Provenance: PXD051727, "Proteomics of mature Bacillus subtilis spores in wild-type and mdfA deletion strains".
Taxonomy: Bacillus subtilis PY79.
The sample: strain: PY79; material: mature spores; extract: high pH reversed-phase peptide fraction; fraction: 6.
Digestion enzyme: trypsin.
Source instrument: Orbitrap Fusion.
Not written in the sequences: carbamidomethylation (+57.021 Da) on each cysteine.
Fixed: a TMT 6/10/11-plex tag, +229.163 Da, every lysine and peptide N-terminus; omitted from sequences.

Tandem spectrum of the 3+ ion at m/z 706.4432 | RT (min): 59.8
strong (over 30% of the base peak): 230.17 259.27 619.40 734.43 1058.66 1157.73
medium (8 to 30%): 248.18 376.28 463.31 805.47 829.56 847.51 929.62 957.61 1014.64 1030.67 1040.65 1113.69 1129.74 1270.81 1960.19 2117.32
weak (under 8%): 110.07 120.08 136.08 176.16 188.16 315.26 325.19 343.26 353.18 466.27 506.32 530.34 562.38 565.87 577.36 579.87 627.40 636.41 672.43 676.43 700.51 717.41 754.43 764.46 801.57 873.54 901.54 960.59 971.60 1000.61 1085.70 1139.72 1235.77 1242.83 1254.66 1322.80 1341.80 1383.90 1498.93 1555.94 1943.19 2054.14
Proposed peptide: LKEQTVIIN(+0.98)GVSK - high
PTMs: deamidation on N9
Formula: C87[13C]12H172N19[15N]3O27
Calculated monoisotopic mass: 2116.3076 Da
Error: +0.1 ppm
Bonds covered: 12 of 12
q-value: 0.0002
Order taken from the database: none
Peak assignments: 1058.66 (b5) | 1157.73 (b6) | 230.17 (cleaved tag) | 734.43 (y5) | 619.40 (y4) | 1129.74 (a6) | 1030.67 (a5) | 1270.81 (b7) | 957.61 (b4) | 847.51 (y6) | 463.31 (y2) | 376.28 (y1) | 1040.65 (b5-18) | 929.62 (a4) | 829.56 (b3) | 2117.32 (precursor) | 1139.72 (b6-18) | 530.34 (y8^2+) | 960.59 (y7) | 343.26 (b1) | 700.51 (b2) | 627.40 (b7-17^2+) | 1383.90 (b8) | 1242.83 (a7) | 801.57 (a3) | 1498.93 (b9) | 562.38 (y3) | 315.26 (a1) | 1555.94 (b10) | 717.41 (y5-17)